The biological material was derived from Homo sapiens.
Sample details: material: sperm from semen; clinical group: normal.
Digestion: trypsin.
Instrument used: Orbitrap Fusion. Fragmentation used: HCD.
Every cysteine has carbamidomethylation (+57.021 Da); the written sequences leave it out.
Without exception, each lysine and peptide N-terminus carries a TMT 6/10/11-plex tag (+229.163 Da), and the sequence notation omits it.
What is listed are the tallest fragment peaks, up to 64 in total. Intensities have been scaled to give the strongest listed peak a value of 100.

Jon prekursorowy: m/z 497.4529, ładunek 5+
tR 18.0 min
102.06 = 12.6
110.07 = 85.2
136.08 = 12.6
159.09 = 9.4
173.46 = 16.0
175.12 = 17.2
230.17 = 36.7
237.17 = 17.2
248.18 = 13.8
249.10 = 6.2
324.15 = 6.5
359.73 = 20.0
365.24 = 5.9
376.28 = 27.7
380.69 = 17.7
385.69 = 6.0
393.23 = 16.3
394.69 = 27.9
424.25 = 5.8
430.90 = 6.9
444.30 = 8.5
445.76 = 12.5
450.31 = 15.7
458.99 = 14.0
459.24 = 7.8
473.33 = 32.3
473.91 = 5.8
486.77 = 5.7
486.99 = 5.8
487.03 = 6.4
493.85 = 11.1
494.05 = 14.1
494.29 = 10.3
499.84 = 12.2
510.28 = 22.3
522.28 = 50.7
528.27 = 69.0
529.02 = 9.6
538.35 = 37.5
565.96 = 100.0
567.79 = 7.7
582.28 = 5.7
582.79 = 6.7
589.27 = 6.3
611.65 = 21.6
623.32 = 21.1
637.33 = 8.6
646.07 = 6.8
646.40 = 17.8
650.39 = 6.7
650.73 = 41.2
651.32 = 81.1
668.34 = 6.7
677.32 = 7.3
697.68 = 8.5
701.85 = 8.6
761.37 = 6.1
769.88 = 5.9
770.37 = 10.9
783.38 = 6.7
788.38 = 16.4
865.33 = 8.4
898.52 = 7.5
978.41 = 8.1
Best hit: YEEHLYERDEGDKWR
Confidence in the match: 99%
Alternatives: none
Formula: C105[13C]8H165N27[15N]2O34
Explained intensity: 65%
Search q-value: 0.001
Protein match: Glutathione S-transferase class-mu 26 kDa isozyme (P08515)
Protein positions: 28-42
Protein's organism: Schistosoma japonicum
Order taken from the database: G11-D12, K13-W14
Interpreted peaks: 102.06: immonium E, 110.07: immonium H, 136.08: immonium Y, 159.09: immonium W, 175.12: y1, 230.17: intact tag, 359.73: y3²⁺, 365.24: a1, 385.69: b4-H2O²⁺, 393.23: b1, 394.69: b4²⁺, 430.90: y8³⁺, 445.76: y5²⁺, 473.91: y9³⁺, 493.85: parent-H2O⁵⁺, 494.05: parent-NH3⁵⁺, 494.29: a2, 510.28: y6²⁺, 522.28: b2, 528.27: y10³⁺, 565.96: y11³⁺, 567.79: y7²⁺, 589.27: b12³⁺, 611.65: y12³⁺, 623.32: a3, 637.33: y8-NH3²⁺, 651.32: b3, 697.68: y14³⁺, 701.85: y9-NH3²⁺, 770.37: b14³⁺, 783.38: y10-NH3²⁺, 788.38: b4